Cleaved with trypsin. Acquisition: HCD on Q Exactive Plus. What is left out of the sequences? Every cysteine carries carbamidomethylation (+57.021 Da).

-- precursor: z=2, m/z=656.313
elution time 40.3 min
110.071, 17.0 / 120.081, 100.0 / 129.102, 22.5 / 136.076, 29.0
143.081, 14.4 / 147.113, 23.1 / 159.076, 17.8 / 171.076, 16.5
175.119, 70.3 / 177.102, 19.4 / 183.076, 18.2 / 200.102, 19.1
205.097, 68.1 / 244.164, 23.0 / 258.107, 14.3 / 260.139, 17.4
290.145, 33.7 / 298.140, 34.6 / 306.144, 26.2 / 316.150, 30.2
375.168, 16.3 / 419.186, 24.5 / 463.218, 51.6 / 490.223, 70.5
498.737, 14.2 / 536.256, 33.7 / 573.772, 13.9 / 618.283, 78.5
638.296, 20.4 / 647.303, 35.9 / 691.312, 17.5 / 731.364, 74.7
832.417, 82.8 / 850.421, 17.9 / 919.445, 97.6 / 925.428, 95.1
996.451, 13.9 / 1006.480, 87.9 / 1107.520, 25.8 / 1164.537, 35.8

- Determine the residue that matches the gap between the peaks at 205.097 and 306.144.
  Gap: 101.047 | Match: threonine (T) | Residue mass: 101.048

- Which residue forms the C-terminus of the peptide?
  Arginine, symbol R.

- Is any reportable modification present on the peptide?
  No reportable modification.

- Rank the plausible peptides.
    FGTSSTLQAEDR (firm)

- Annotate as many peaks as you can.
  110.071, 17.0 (none) / 120.081, 100.0 (imm F) / 129.102, 22.5 (none) / 136.076, 29.0 (none)
143.081, 14.4 (none) / 147.113, 23.1 (none) / 159.076, 17.8 (int. GT) / 171.076, 16.5 (none)
175.119, 70.3 (y_1) / 177.102, 19.4 (a_2) / 183.076, 18.2 (none) / 200.102, 19.1 (int. QA)
205.097, 68.1 (b_2) / 244.164, 23.0 (none) / 258.107, 14.3 (none) / 260.139, 17.4 (none)
290.145, 33.7 (y_2) / 298.140, 34.6 (none) / 306.144, 26.2 (b_3) / 316.150, 30.2 (none)
375.168, 16.3 (b_4-H2O) / 419.186, 24.5 (y_3) / 463.218, 51.6 (none) / 490.223, 70.5 (y_4)
498.737, 14.2 (none) / 536.256, 33.7 (none) / 573.772, 13.9 (y_11-H2O++) / 618.283, 78.5 (y_5)
638.296, 20.4 (none) / 647.303, 35.9 (parent-H2O++) / 691.312, 17.5 (none) / 731.364, 74.7 (y_6)
832.417, 82.8 (y_7) / 850.421, 17.9 (none) / 919.445, 97.6 (y_8) / 925.428, 95.1 (none)
996.451, 13.9 (none) / 1006.480, 87.9 (y_9) / 1107.520, 25.8 (y_10) / 1164.537, 35.8 (y_11)

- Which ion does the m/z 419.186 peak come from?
  m/z 419.186 represents y_3, namely the last 3 residues (EDR), charge 1+.